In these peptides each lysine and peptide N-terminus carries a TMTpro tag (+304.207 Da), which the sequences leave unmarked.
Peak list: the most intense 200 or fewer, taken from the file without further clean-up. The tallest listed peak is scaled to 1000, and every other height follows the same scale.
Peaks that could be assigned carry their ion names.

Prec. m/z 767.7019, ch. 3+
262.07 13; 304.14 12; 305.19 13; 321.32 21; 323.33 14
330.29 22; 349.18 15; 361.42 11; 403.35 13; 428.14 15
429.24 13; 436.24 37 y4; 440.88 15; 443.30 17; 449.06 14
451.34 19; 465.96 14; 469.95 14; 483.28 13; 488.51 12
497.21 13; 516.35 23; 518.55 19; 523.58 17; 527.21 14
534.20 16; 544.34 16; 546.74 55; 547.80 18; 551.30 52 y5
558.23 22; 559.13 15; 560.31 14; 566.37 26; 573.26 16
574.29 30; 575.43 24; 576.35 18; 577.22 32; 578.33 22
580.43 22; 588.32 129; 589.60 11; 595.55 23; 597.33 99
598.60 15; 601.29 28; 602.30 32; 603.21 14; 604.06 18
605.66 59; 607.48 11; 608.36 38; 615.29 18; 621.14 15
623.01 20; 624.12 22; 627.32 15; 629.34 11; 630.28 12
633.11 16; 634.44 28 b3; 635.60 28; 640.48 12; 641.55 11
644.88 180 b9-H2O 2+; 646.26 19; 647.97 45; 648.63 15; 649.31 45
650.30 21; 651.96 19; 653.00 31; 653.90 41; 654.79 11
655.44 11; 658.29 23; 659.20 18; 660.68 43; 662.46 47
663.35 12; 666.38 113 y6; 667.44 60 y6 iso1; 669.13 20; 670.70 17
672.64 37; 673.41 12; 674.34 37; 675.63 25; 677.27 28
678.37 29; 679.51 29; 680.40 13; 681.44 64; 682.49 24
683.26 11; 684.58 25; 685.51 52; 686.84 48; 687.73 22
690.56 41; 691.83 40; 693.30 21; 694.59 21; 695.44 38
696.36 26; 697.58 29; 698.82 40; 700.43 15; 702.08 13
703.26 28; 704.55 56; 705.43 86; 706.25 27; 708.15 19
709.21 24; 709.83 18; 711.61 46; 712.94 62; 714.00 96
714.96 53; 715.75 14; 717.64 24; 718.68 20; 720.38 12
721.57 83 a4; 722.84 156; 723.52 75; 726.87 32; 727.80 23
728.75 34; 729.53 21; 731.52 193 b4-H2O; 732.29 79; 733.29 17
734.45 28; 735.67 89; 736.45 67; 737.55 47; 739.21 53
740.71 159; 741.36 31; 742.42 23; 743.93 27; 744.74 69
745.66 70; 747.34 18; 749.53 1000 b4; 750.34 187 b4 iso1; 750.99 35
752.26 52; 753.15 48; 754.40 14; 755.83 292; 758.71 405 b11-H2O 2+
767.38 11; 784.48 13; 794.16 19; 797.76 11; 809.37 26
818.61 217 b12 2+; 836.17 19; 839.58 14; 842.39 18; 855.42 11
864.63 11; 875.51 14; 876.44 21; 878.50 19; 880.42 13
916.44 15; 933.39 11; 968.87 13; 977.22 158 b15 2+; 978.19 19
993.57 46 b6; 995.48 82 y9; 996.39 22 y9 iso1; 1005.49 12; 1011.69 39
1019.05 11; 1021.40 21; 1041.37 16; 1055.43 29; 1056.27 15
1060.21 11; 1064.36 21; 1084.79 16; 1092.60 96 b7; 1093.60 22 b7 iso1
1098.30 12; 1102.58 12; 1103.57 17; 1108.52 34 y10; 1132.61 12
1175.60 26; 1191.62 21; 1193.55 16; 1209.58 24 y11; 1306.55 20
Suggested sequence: VTEDEDVTLDLTDDSSSR (99%)
Mods: only the fixed ones | Elemental formula: C87[13C]7H154N22[15N]2O42 | Matched intensity: 36%

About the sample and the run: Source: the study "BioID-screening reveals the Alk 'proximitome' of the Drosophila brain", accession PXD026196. The sample was taken from Drosophila melanogaster. Conditions of this sample: material: larval brain; extract: streptavidin pull-down of biotinylated proteins. Proteins were subjected to digestion with trypsin. Data were collected with CID fragmentation on Orbitrap Fusion Lumos. Fragments were measured at unit resolution, so match them within 0.5 m/z.